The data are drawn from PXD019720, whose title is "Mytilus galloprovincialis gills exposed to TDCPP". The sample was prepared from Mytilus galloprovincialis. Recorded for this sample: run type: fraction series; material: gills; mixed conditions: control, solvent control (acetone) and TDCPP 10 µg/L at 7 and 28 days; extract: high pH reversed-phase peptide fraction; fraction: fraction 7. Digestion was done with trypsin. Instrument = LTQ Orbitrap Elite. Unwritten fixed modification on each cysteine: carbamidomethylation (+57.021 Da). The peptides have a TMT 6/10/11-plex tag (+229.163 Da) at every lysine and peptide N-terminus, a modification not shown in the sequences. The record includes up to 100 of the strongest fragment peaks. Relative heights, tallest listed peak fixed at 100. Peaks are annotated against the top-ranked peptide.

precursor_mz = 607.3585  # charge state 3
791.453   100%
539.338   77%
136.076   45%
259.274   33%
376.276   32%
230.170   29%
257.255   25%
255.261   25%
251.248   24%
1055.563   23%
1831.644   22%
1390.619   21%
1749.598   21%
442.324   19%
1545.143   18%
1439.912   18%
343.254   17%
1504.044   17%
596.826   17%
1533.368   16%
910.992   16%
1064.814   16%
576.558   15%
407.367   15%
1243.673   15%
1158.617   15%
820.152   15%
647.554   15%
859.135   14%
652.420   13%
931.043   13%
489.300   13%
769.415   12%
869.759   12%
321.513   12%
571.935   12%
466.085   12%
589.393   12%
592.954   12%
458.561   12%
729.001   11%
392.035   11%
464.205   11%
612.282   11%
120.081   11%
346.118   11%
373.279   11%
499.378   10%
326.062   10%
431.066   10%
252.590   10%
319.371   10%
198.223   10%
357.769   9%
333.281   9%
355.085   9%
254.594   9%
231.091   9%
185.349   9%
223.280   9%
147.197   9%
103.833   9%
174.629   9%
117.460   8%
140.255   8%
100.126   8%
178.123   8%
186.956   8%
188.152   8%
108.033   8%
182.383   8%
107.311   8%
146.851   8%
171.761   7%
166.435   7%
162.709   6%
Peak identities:
- 791.453: b5
- 539.338: y2
- 136.076: imm. Y
- 376.276: y1
- 230.170: cleaved tag
- 1055.563: b7
- 442.324: b2
- 343.254: b1
- 652.420: y3
- 589.393: b3
- 120.081: imm. F
What it could be:
1. IVFSDYTLIYK (confident)
Mods: only the fixed ones; Theoretical neutral mass: 1819.0537 Da; Error: -0.0 ppm; Share of listed intensity explained: 32%; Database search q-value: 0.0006; Source protein: Golgi apparatus protein 1 (MGAL_10B091160, A0A8B6HJY5); Position in protein: 226-236; Observed mass: 1819.054 Da